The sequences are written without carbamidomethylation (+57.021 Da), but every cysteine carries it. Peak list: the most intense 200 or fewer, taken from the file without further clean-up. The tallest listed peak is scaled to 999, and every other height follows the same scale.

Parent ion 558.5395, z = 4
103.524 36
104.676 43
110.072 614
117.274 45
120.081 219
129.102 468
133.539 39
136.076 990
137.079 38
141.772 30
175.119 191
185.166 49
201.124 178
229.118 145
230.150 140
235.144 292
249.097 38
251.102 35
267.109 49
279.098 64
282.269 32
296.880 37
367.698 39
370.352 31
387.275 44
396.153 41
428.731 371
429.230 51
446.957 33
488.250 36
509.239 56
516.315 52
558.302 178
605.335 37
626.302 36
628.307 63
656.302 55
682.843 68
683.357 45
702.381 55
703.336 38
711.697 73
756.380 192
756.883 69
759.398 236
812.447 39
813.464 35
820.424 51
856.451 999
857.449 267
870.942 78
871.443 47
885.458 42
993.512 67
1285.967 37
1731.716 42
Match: VYDLTKFLEEHPGGEEVLR (confidence 99%)
Mass error: +0.8 ppm
Explained intensity: 79%
Taxon: Homo sapiens
Neutral mass: 2230.129 Da
Annotation: 110.072 (imm. H), 120.081 (imm. F), 136.076 (imm. Y), 137.079 (imm. Y 13C), 175.119 (y_1), 201.124 (DL-CO internal), 229.118 (DL internal), 230.150 (TK internal), 235.144 (a_2), 249.097 (EH-H2O internal), 251.102 (YD-CO internal), 267.109 (EH internal), 279.098 (YD internal), 387.275 (y_3), 396.153 (EEH internal), 428.731 (y_8++), 429.230 (y_8++ 13C), 488.250 (y_9-H2O++), 509.239 (LEEH internal), 516.315 (y_4), 626.302 (y_11++), 682.843 (y_12++), 702.381 (y_6), 756.380 (y_13++), 756.883 (y_13++ 13C), 759.398 (y_7), 820.424 (y_14++), 856.451 (y_8), 857.449 (y_8 13C), 870.942 (y_15++), 871.443 (y_15++ 13C), 993.512 (y_9)

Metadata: The biological material was derived from Homo sapiens. The sample: run type: fraction series; material: kidney cortex biopsy, pooled; fraction: gel slice 22. Peptides were generated by digestion with trypsin. Data were collected on Q Exactive HF.